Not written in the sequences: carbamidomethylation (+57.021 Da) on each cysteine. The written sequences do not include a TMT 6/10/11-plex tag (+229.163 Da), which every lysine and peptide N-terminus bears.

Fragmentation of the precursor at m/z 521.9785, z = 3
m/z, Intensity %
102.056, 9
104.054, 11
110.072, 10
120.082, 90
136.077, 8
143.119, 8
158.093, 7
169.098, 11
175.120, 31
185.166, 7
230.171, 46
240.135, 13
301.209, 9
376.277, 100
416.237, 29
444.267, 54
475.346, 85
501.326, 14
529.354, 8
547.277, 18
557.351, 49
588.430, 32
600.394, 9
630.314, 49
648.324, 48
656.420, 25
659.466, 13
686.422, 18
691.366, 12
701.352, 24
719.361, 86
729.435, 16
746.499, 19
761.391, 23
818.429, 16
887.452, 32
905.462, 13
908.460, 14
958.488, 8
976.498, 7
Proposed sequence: ADMTAVSALVK
Confidence: 99%
Mods: only the fixed ones | Monoisotopic mass: 1562.9108 Da | Mass error: +1.9 ppm | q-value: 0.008 | Source protein: GatB/YqeY domain-containing protein (H16_A2727, Q0K865) | Precursor neutral mass: 1562.914 Da
Explained peaks: y1 376.277 | y2 475.346 | y3 588.430 | y4 659.466 | y5 746.499 | b1 301.209 | b2 416.237 | b3 547.277 | b4 648.324 | b5 719.361 | b6 818.429 | b7 905.462 | b8 976.498 | b4-H2O 630.314 | b5-H2O 701.352 | b7-H2O 887.452 | b8-H2O 958.488 | a5 691.366 | imm(M) 104.054 | intact tag 230.171

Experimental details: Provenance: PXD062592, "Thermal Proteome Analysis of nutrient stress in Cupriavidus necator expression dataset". The sample comes from Cupriavidus necator H16. Proteins were digested with trypsin. MS instrument: Q Exactive. Fragments with a clear isotope pattern were recalculated as singly charged ions.